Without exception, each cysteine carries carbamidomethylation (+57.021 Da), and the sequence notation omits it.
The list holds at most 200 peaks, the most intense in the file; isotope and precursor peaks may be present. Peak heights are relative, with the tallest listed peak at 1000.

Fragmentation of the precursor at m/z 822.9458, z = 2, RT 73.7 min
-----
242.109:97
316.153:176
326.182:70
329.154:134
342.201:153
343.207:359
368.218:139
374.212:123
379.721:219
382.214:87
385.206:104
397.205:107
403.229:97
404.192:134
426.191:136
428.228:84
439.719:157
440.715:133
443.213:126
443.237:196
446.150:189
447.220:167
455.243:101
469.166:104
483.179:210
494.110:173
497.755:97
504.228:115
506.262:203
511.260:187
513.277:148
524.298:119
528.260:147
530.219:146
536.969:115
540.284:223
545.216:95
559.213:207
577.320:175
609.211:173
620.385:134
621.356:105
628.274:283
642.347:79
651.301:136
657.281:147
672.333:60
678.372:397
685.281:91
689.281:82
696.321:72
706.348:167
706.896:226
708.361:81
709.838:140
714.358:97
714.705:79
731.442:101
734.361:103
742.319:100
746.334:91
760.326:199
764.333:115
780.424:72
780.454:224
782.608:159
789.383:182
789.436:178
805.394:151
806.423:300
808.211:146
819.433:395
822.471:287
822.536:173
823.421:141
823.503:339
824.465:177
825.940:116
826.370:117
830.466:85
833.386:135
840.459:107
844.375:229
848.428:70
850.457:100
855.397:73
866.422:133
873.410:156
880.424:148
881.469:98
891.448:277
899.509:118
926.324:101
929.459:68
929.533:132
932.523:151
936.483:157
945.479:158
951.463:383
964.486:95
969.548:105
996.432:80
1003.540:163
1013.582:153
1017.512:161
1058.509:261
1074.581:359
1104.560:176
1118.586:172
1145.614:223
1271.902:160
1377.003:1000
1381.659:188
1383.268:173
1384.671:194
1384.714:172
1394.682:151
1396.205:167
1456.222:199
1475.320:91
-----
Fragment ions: 506.262 -> y4, 706.348 -> y6 +EA, 819.433 -> y7 +L, 1003.540 -> y9 +LA, 1074.581 -> y10 +A, 1145.614 -> y11 +A, 642.347 -> b7, 672.333 -> y13-H2O²⁺
Leading candidate: GLLSEAALALEAEVMK - strong, 90%
Chemical formula: C72H125N17O24S
Calculated monoisotopic mass: 1643.8804 Da
Cleavages seen: 6 of 15
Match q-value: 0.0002
Precursor neutral mass: 1643.877 Da
Order not shown by the fragments: G1-E5, L8-A9, E11-A12, E13-K16
Probably mixed in: IDGSGQMAITVDVEVASDTPHPAR, 3+, precursor 822.73. Ions: 343.207 -> y3, 577.320 -> y5, 760.326 -> b8, 873.410 -> b9, 880.424 -> y8, 951.463 -> y9

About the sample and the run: The analysed material came from Arabidopsis thaliana. Conditions of this sample: extract: IgG bead affinity purification, in-gel tryptic digest. Proteins were subjected to digestion with trypsin. Mass spectrometer: maXis.